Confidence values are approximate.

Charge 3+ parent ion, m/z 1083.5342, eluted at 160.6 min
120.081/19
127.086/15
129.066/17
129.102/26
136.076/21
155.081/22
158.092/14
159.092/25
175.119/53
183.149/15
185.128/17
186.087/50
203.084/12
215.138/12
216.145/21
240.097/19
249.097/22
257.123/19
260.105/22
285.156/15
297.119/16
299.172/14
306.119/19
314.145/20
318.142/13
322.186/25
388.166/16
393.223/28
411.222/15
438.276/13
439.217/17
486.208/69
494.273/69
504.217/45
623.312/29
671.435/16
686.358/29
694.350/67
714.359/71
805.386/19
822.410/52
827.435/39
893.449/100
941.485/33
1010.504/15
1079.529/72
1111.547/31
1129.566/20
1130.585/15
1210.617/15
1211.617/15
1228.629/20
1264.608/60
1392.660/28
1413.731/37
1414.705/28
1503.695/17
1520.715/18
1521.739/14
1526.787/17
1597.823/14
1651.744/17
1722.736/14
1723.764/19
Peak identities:
* 893.45 = y8
* 1079.53 = y9
* 714.36 = b7
* 486.21 = b5-H2O
* 494.27 = y4
* 694.35 = y6
* 1264.61 = y11
* 175.12 = y1
* 822.41 = y7
* 186.09 = GQ internal
* 504.22 = b5
* 827.44 = b8
* 1413.73 = b14
* 941.49 = b9
* 1111.55 = b11-H2O
* 623.31 = y5
* 686.36 = a7
* 393.22 = y3
* 1392.66 = y12
* 1414.71 = y26-H2O 2+
* 159.09 = imm. W
* 322.19 = y2
* 260.11 = MQ internal
* 155.08 = GP internal
* 249.10 = b2
* 1228.63 = b12
* 1129.57 = b11
* 314.15 = QQG internal
* 257.12 = QQ internal
* 306.12 = b3
* 805.39 = y7-NH3
* 120.08 = imm. F
* 1520.72 = y13
* 1526.79 = b15
* 1503.70 = y13-NH3
* 1651.74 = y14
* 185.13 = IA internal
* 388.17 = MQQ internal
* 127.09 = GP-CO internal
* 1010.50 = b10-H2O
* 1211.62 = b12-NH3
* 285.16 = VGQ internal
* 1210.62 = b12-H2O
* 299.17 = GQI internal
* 1597.82 = b16
* 158.09 = y1-NH3
* 203.08 = AM internal
Matches:
1. [Gln->pyro-Glu]-QHGPTPLLNSTVGQIAMQQGQWAQAETAFR, probability 99%
Mods: cyclisation to pyroglutamate on the N-terminus; Chemical formula: C142H218N42O44S; Precursor error: -0.8 ppm; Cleavages seen: 23 of 29; Taxon: Proteus mirabilis; Precursor neutral mass: 3247.581 Da

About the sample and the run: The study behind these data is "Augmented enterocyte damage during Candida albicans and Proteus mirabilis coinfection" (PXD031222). Organisms in this study: Candida albicans and Proteus mirabilis HI4320. Sample details: strain: HI4320; medium: KBM cell culture medium; treatment: none (unconditioned medium); time: 5 h. Peptides were produced with trypsin as the protease. Mass spectrometer: Q Exactive HF.